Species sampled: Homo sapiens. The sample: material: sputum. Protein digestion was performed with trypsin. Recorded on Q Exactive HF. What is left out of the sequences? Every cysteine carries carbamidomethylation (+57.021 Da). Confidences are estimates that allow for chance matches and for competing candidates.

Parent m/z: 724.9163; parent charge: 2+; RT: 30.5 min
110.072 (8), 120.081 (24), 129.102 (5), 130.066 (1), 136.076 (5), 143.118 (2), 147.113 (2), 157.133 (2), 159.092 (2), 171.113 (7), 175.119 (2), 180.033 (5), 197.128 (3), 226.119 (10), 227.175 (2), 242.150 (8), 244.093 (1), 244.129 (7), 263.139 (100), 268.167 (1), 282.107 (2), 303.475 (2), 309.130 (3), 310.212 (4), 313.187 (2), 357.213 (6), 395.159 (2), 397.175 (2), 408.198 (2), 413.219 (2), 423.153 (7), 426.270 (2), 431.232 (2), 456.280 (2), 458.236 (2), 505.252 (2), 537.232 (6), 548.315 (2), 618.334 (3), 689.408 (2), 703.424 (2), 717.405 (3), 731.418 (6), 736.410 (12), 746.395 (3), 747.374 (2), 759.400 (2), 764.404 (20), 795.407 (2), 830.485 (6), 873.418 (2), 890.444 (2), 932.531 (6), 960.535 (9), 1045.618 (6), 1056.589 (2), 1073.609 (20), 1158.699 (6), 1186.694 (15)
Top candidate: GSVLVNGHPVLLPF
Reliability: 0.99
Other contenders: n/a
PTMs: none
Monoisotopic mass: 1447.8187 Da
Share of listed intensity explained: 73%
Bonds covered: 8 of 13
Measured neutral mass: 1447.818 Da
Stretches of unproven order: G1-V3, N6-H8, P13-F14
Matched peaks: 110.072 -> immonium H | 120.081 -> immonium F | 197.128 -> internal PV | 226.119 -> b3-H2O | 227.175 -> internal LL | 244.129 -> b3 | 263.139 -> y2 | 309.130 -> internal NGH | 310.212 -> internal PVL | 357.213 -> b4 | 408.198 -> internal VNGH | 426.270 -> internal VLVN | 431.232 -> b9++ | 456.280 -> b5 | 736.410 -> a8 | 746.395 -> b8-H2O | 747.374 -> b8-NH3 | 764.404 -> b8 | 932.531 -> a10 | 960.535 -> b10 | 1045.618 -> a11 | 1056.589 -> b11-NH3 | 1073.609 -> b11 | 1158.699 -> a12 | 1186.694 -> b12